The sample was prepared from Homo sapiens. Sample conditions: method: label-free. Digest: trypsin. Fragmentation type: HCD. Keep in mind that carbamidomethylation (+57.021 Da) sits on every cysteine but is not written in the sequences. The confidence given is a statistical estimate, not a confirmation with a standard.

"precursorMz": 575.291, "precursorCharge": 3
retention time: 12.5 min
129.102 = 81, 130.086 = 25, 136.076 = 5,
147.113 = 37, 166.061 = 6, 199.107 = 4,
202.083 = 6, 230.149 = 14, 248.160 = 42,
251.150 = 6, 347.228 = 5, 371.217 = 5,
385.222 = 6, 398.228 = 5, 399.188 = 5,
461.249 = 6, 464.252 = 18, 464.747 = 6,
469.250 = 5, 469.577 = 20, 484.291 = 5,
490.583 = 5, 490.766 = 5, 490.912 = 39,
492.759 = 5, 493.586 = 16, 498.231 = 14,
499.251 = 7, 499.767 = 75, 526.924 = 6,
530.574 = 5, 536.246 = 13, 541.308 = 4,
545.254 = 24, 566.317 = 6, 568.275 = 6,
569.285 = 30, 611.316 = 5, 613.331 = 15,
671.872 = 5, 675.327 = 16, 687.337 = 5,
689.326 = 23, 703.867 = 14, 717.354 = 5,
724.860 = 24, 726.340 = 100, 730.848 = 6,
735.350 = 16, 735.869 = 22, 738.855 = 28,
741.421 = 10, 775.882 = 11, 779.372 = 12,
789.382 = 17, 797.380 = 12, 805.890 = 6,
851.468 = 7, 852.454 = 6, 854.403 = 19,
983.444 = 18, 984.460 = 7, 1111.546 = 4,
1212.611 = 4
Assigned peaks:
m/z 129.102: y1-H2O
m/z 130.086: y1-NH3
m/z 147.113: y1
m/z 230.149: y2-H2O
m/z 248.160: y2
m/z 347.228: y3
m/z 371.217: y6++
m/z 385.222: b3
m/z 399.188: b7++
m/z 464.252: y8++
m/z 484.291: y4
m/z 490.766: y9-H2O++
m/z 498.231: internal DRPE
m/z 499.767: y9++
m/z 569.285: parent-H2O+++
m/z 611.316: b5
m/z 613.331: y5
m/z 689.326: b12++
m/z 726.340: b6
m/z 738.855: b13++
m/z 741.421: y6
m/z 779.372: b7-H2O
m/z 789.382: b14++
m/z 797.380: b7
m/z 805.890: y14++
m/z 852.454: y7-H2O
m/z 854.403: b8
m/z 983.444: b9
m/z 1111.546: b10
Top candidate: IDRPEDAGEKEHVTK
Match probability: 99%
Modifications: none | Monoisotopic mass: 1722.8537 Da | Intensity explained: 65% | Bonds covered: 12 of 14 | Stretches of unproven order: D2-R3, P4-E5